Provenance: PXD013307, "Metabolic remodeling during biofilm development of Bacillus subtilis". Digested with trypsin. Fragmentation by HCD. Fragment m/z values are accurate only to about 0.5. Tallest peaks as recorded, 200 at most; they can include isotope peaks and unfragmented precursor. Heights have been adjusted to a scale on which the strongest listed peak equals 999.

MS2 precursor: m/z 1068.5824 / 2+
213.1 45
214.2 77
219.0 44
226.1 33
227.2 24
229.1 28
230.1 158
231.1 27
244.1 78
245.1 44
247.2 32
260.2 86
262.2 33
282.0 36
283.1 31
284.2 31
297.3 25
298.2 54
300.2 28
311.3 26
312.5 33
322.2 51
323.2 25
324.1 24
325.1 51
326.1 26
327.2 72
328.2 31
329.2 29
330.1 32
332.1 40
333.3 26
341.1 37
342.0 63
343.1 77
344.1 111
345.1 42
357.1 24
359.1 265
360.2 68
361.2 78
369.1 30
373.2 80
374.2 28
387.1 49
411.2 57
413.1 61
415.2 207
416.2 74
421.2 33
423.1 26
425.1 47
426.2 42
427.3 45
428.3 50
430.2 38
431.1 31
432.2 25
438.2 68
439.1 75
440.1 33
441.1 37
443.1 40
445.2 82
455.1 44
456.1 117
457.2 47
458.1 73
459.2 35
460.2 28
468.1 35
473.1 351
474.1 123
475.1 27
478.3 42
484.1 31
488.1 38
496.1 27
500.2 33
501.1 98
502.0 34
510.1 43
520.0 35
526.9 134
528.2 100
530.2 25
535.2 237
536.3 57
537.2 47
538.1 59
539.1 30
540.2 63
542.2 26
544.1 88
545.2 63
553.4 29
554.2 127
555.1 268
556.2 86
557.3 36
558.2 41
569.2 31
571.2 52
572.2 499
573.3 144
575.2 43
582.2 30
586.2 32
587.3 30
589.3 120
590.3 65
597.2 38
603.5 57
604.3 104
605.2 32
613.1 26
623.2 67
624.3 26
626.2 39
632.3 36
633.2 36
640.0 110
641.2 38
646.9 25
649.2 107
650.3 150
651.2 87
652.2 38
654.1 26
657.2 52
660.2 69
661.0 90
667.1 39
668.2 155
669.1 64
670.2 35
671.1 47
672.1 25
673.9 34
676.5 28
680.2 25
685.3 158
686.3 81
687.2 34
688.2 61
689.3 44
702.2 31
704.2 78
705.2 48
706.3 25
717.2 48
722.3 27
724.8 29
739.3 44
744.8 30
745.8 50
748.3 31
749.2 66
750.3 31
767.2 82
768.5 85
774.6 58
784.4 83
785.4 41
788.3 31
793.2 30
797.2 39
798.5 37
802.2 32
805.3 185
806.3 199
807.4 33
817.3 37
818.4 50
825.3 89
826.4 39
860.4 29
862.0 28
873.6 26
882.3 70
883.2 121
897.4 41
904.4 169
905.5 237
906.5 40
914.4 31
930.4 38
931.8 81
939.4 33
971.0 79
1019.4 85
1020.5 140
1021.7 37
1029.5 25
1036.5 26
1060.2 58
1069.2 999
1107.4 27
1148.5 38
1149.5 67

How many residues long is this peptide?
19 amino acid residues.

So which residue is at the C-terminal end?
K, that is, lysine.

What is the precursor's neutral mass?
Mass (neutral) 2135.150 Da, computed as (m/z − 1.00728) × 2.

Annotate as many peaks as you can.
- 260.2: y2 +LK
- 373.2: y3 +L
- 488.1: y4 +D
- 589.3: y5 +T
- 704.2: y6 +D
- 817.3: y7 +I
- 1029.5: y9 +VL
- 805.3: y14^2
- 344.1: b3 +PVF
- 415.2: b4 +A
- 528.2: b5 +I
- 688.2: b6 +C(+57.02)
- 825.3: b7 +H
- 882.3: b8 +G
- 1107.4: b10 +PQ
- 387.1: a4
- 374.2: y3 isotope
- 416.2: b4 isotope
- 826.4: b7 isotope

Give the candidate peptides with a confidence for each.
PVFAIC(+57.02)HGPQVLIDTDLLK
Reliability: high

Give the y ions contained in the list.
y2, y3, y4, y5, y6, y7, y9 and y14.